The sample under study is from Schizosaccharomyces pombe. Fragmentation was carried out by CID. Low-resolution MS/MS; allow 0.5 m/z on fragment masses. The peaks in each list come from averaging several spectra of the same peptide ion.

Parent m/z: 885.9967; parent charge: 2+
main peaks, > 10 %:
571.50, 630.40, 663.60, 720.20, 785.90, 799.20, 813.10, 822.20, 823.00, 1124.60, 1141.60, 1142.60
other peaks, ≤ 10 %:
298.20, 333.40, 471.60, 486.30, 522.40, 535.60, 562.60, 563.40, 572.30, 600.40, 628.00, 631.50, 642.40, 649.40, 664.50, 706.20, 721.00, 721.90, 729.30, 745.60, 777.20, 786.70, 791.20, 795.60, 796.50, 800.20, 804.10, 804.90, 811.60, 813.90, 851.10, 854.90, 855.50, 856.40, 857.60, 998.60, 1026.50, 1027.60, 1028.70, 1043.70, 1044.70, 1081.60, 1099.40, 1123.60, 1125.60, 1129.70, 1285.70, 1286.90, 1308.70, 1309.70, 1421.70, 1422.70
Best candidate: AERERGITIDIALWK [99%]
Elemental formula: C79H131N23O23
Theoretical neutral mass: 1769.9788 Da
Matched intensity: 49%
Cleavages seen: 8 of 14
Order not shown by the fragments: A1-E2, R3-E4, G6-I9, I11-A12
Matched peaks: b4 (486.30) | b10(2+) (571.50) | y5 (630.40) | y5 13C (631.50) | b5 (642.40) | b12(2+) (663.60) | b13(2+) (720.20) | y6 (745.60) | y13(2+) (785.90) | b14(2+) (813.10) | a9 (998.60) | b9 (1026.50) | b10-18 (1123.60) | b10-17 (1124.60) | b10-17 13C (1125.60) | y10 (1129.70) | b10 (1141.60) | b10 13C (1142.60) | y11 (1285.70) | b12-17 (1308.70) | b12-17 13C (1309.70) | b13-17 (1421.70) | b13-17 13C (1422.70)